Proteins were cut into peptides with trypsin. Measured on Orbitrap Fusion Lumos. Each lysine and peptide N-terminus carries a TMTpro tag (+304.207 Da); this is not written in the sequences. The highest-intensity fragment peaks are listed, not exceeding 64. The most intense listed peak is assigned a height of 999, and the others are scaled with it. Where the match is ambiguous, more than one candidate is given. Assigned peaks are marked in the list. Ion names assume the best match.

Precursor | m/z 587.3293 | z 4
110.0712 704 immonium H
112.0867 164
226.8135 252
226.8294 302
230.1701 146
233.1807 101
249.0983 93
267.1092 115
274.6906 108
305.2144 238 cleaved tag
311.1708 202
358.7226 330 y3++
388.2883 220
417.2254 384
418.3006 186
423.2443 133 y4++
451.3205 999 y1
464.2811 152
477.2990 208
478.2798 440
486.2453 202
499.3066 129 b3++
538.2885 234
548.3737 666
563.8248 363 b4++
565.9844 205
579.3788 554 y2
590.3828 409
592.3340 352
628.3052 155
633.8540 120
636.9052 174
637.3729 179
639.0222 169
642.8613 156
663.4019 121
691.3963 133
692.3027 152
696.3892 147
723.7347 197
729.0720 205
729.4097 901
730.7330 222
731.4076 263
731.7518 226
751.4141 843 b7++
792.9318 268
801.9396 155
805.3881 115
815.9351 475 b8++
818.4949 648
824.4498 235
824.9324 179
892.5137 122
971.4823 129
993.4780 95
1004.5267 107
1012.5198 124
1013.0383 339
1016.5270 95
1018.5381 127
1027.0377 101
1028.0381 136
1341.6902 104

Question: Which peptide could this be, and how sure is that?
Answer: EMKEFLDEHQK (near certain, 99%)

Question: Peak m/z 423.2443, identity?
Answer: m/z 423.2443 = y4++; the last 4 residues (EHQK), charge 2+.

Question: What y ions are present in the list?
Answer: y1, y2, y3 and y4.

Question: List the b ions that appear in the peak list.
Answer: b3, b4, b7 and b8.